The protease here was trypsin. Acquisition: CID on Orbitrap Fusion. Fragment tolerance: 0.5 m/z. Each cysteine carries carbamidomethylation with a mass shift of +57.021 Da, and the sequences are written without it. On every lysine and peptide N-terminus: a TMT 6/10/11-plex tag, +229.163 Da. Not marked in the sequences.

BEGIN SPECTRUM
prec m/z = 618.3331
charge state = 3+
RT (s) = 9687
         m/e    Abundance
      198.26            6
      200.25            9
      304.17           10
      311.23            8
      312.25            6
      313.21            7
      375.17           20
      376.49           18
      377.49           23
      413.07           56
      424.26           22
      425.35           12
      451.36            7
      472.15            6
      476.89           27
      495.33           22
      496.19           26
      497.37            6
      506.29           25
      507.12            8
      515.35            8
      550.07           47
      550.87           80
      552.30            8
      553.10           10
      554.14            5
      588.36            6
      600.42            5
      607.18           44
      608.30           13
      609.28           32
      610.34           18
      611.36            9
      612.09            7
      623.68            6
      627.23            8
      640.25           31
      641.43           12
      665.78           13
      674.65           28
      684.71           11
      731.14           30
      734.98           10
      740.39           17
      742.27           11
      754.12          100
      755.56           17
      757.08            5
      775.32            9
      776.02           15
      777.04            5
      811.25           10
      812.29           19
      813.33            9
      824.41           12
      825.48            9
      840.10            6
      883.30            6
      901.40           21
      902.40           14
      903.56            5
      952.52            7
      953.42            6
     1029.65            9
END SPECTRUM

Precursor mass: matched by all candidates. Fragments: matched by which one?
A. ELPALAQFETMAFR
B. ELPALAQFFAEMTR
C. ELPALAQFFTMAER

Which one? C, ELPALAQFFTMAER. Tally of matched b and y ions: 13 for A, 13 for B and 15 for C.

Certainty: 99%
Identified fragments: 304.17 (y2); 375.17 (y3); 506.29 (y4); 607.18 (y5); 754.12 (y6); 901.40 (y7); 451.36 (y7 2+); 515.35 (y8 2+); 550.87 (y9 2+); 472.15 (b2); 640.25 (b4); 824.41 (b6); 952.52 (b7); 476.89 (b7 2+); 550.07 (b8 2+); 674.65 (b10 2+); 740.39 (b11 2+); 775.32 (b12 2+); 840.10 (b13 2+); 883.30 (y7-H2O); 507.12 (y4 M+1); 608.30 (y5 M+1); 641.43 (b4 M+1); 902.40 (y7 M+1)